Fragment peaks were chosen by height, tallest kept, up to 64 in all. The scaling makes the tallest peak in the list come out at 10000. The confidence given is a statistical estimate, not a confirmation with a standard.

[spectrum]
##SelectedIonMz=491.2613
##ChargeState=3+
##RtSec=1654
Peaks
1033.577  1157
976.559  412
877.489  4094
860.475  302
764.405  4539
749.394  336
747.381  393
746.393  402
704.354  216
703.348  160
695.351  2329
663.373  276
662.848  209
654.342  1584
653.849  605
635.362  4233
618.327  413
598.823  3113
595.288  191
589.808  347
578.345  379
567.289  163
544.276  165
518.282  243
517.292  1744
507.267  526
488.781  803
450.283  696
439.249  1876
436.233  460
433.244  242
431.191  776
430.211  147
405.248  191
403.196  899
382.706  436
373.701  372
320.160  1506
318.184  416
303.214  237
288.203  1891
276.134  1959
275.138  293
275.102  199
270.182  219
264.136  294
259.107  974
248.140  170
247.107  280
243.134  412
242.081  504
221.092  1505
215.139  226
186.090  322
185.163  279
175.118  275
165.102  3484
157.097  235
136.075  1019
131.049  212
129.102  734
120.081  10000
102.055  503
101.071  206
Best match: FQYGVLEGQFRK (prob. 99%)
Formula: C69H102N18O18 | Precursor error: +0.1 ppm | Matched intensity: 73% | Cleavages seen: 10 of 11 | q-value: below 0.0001 | Organism: Akkermansia muciniphila | Measured neutral mass: 1470.762 Da | Residues the ladder does not order: R11-K12
Fragment matches: 101.07 [Imm-Q]; 102.06 [Imm-E]; 120.08 [Imm-F]; 129.10 [y1-H2O]; 136.08 [Imm-Y]; 157.10 [int. GV]; 215.14 [int. LE-CO]; 221.09 [int. YG]; 243.13 [int. LE]; 248.14 [a2]; 259.11 [b2-NH3]; 270.18 [int. GVL]; 276.13 [b2]; 303.21 [y2]; 318.18 [y5(2+)]; 320.16 [int. YGV]; 373.70 [y6-H2O(2+)]; 382.71 [y6(2+)]; 433.24 [int. YGVL]; 439.25 [y7(2+)]; 450.28 [y3]; 488.78 [y8(2+)]; 517.29 [y9(2+)]; 567.29 [a5]; 578.35 [y4]; 595.29 [b5]; 598.82 [y10(2+)]; 635.36 [y5]; 653.85 [y11-H2O(2+)]; 662.85 [y11(2+)]; 746.39 [y6-H2O]; 747.38 [y6-NH3]; 764.41 [y6]; 877.49 [y7]; 976.56 [y8]; 1033.58 [y9]

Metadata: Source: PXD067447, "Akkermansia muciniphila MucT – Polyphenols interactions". The biological material was derived from Akkermansia muciniphila ATCC BAA-835. Sample details: strain: MucT (ATCC BAA-835); material: cells; medium: basal medium; treatment: vehicle control; time: 21 h. enzyme=trypsin. Note that the data were acquired on Orbitrap Exploris 480 with HCD fragmentation.